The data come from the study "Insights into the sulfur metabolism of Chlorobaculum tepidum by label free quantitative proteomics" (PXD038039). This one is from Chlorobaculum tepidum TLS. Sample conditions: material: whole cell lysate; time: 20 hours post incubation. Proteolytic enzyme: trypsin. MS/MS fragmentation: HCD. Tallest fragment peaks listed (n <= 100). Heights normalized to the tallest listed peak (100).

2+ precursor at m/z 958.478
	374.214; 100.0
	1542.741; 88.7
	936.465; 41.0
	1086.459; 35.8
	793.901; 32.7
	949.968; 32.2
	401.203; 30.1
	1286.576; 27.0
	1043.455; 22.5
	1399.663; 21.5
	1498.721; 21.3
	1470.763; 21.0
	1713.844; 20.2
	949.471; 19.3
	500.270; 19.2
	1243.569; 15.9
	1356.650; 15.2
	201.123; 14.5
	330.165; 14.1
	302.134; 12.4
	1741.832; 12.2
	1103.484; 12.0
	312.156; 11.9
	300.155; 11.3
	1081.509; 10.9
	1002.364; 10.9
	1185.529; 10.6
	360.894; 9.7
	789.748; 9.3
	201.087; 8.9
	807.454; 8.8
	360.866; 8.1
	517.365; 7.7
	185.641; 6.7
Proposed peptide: VTEAVITVPAYFNDAQR + a sodium ion in place of a proton (+21.982 Da) (site open) (prob. 40%); alternatively another sequence or form (prob. 60%)
Measured neutral mass: 1914.941 Da
Marked peaks: [(201.09, "int. EA"), (201.12, "b2"), (300.16, "int. EAV"), (302.13, "int. TEA"), (312.16, "b3-H2O"), (330.17, "b3"), (374.21, "y3"), (401.20, "b4"), (500.27, "b5"), (793.90, "y14^2"), (949.47, "precursor-H2O^2"), (949.97, "precursor-NH3^2"), (1086.46, "y9-NH3"), (1103.48, "y9"), (1185.53, "y10-NH3"), (1286.58, "y11-NH3"), (1399.66, "y12-NH3"), (1498.72, "y13-NH3"), (1542.74, "b14"), (1713.84, "a16"), (1741.83, "b16")]